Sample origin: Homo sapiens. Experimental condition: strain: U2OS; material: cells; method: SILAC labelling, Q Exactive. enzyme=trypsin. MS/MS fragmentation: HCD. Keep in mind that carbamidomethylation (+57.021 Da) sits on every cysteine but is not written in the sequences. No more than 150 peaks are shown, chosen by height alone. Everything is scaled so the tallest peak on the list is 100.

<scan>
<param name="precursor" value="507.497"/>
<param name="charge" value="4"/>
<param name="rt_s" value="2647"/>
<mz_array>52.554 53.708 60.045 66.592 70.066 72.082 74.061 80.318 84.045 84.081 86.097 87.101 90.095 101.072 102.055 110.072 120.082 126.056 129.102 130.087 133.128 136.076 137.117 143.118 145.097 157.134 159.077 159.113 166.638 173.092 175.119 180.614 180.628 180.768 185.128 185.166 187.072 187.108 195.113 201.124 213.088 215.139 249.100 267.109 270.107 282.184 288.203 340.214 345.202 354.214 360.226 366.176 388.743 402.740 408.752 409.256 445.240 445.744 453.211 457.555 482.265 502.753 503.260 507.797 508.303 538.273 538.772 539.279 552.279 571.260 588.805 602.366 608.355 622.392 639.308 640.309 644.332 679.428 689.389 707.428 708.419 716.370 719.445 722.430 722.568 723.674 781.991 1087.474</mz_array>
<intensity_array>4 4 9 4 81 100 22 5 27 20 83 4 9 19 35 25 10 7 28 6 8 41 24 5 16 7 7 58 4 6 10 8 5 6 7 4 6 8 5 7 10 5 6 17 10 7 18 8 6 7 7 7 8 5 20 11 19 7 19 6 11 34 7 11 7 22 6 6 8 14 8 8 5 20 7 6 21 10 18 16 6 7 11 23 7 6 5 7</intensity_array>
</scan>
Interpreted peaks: 175.119 y1 +R, 288.203 y2 +I, 602.366 y5 +GKE, 689.389 y6 +S, 345.202 y6 2+, 445.240 y8 2+ +AE, 502.753 y9 2+ +D, 538.273 y10 2+ +A, 187.108 b2 +SV, 453.211 b4 +EH, 552.279 b5 +V, 639.308 b6 +S, 60.045 a1, 159.113 a2, 145.097 int(TA-CO), 159.077 int(AD-CO), 173.092 int(TA), 187.072 int(AD), 213.088 int(PD), 249.100 int(EH-H2O), 267.109 int(EH), 366.176 int(VEH), 70.066 P immonium, 72.082 V immonium, 74.061 T immonium, 84.045 E-H2O immonium, 84.081 K-NH3 immonium, 86.097 L/I immonium, 102.055 E immonium, 110.072 H immonium, 87.101 L/I immonium iso1, 445.744 y8 2+ iso1, 503.260 y9 2+ iso1, 538.772 y10 2+ iso1, 539.279 y10 2+ iso2, 640.309 b6 iso1
Putative IDs:
  SVEHVSPDTADAESGKEIR (99%)
Modified residues: none
Calculated mass: 2025.9603 Da
Intensity explained: 59%
Source protein: RB1-inducible coiled-coil protein 1 (RB1CC1, Q8TDY2)
Organism: Homo sapiens
Measured neutral mass: 2025.959 Da
Residues the ladder does not order: S1-V2, E3-H4, P7-T9, A12-E13, G15-E17